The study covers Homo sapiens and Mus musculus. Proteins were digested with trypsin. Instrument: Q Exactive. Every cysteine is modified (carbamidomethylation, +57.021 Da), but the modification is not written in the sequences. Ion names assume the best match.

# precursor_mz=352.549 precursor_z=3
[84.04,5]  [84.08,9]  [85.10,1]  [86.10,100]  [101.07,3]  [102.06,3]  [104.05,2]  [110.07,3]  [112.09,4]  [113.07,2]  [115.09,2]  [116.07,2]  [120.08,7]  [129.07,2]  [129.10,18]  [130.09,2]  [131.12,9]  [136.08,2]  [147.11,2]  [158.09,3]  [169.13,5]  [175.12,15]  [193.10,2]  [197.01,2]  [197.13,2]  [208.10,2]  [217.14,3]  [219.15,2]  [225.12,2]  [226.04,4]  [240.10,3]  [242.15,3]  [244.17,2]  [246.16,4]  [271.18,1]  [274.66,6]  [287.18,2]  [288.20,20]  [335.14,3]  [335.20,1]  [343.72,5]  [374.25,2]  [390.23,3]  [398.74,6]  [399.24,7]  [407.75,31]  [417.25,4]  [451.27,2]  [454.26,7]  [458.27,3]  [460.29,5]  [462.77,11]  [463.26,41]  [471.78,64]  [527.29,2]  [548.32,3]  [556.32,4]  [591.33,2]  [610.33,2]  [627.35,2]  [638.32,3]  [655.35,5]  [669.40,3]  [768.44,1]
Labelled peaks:
ion	m/z
imm. E-H2O	84.04
imm. L/I	86.10
imm. Q	101.07
imm. E	102.06
imm. R-NH3	112.09
y1-NH3	158.09
y1	175.12
b2-NH3	225.12
b2	242.15
y2-NH3	271.18
y4²⁺	287.18
y2	288.20
y5-NH3²⁺	335.20
y5²⁺	343.72
y6-H2O²⁺	398.74
y3-H2O	399.24
y6²⁺	407.75
y3	417.25
y7-H2O²⁺	462.77
y7-NH3²⁺	463.26
y7²⁺	471.78
int. QLRE	527.29
y4-NH3	556.32
y5-NH3	669.40
b6	768.44
Candidate sequences:
* LQQLRELR, confident
Mods: none; Formula: C45H82N16O13; Calculated monoisotopic mass: 1054.6247 Da; Bond coverage: 7 of 7; Observed mass: 1054.625 Da; Residues the ladder does not order: none